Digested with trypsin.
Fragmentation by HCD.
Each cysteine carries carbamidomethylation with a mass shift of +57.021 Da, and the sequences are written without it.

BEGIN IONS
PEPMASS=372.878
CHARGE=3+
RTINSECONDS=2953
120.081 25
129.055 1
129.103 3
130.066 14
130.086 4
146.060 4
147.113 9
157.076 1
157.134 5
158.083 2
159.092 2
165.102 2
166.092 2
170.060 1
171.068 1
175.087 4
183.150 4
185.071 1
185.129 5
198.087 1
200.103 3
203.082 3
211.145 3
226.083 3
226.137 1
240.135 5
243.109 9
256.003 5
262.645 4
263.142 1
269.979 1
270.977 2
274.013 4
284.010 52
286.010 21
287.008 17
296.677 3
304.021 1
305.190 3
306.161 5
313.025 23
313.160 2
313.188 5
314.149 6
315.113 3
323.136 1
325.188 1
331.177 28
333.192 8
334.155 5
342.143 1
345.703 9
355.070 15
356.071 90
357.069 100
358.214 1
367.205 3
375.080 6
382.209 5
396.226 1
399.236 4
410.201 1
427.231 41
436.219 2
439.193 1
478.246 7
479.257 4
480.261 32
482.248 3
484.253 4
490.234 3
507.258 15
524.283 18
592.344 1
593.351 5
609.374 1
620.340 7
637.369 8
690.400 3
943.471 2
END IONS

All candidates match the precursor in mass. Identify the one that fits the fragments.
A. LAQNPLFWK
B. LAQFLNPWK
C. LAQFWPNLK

LAQNPLFWK, listed as A. The counts of b and y ions that match are 11 for A, 4 for B and 3 for C.

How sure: 0.99
Assignments: b4 (427.23), y3 (480.26), imm. F (120.08), b5 (524.28), b5-NH3 (507.26), y5(2+) (345.70), y1 (147.11), b6 (637.37), y2 (333.19), b6-NH3 (620.34), int(AQN) (314.15), b2 (185.13), b3 (313.19), a2 (157.13), y4 (593.35), y1-NH3 (130.09), a4 (399.24), y5 (690.40), p-NH3(3+) (367.21), y1-H2O (129.10), imm. W (159.09), int(NPL) (325.19), b4-NH3 (410.20), int(PLF) (358.21), a6 (609.37)